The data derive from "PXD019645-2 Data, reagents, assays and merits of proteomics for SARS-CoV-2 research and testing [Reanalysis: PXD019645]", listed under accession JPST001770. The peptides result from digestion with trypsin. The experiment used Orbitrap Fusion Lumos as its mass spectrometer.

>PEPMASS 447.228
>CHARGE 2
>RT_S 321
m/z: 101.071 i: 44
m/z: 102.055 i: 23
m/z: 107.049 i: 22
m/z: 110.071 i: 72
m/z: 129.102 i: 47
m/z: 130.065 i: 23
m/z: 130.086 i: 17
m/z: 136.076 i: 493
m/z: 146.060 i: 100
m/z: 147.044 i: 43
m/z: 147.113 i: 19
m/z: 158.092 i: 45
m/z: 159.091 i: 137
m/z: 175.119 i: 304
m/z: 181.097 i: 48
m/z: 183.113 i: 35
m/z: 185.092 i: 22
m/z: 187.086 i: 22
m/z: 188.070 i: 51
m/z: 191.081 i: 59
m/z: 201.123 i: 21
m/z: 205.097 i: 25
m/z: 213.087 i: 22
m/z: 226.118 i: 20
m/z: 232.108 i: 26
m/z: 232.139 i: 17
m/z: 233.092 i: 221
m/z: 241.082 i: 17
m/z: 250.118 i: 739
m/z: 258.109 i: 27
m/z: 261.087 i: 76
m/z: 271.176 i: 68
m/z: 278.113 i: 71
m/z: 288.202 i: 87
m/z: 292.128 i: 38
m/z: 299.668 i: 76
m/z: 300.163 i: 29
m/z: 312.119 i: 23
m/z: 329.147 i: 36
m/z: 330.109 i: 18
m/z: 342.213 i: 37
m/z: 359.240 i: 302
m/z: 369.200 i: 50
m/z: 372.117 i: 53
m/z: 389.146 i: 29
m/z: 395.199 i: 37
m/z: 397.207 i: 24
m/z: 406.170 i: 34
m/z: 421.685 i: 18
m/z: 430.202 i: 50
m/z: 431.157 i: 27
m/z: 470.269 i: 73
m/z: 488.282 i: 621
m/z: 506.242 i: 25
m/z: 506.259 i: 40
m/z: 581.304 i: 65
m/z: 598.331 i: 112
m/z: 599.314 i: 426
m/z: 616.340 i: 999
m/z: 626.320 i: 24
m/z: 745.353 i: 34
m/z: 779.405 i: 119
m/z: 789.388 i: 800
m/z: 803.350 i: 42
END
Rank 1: NYQEALR - 0.99
Explained intensity: 67%
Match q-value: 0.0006
Neutral mass: 892.441 Da
Peak annotations:
m/z 101.071: immonium Q
m/z 102.055: immonium E
m/z 136.076: immonium Y
m/z 158.092: y1-NH3
m/z 175.119: y1
m/z 250.118: a2
m/z 258.109: internal QE
m/z 261.087: b2-NH3
m/z 271.176: y2-NH3
m/z 278.113: b2
m/z 288.202: y2
m/z 292.128: internal YQ
m/z 299.668: y5-H2O^2
m/z 300.163: y5-NH3^2
m/z 329.147: internal QEA
m/z 342.213: y3-NH3
m/z 359.240: y3
m/z 389.146: b3-NH3
m/z 406.170: b3
m/z 470.269: y4-H2O
m/z 488.282: y4
m/z 598.331: y5-H2O
m/z 599.314: y5-NH3
m/z 616.340: y5
m/z 779.405: y6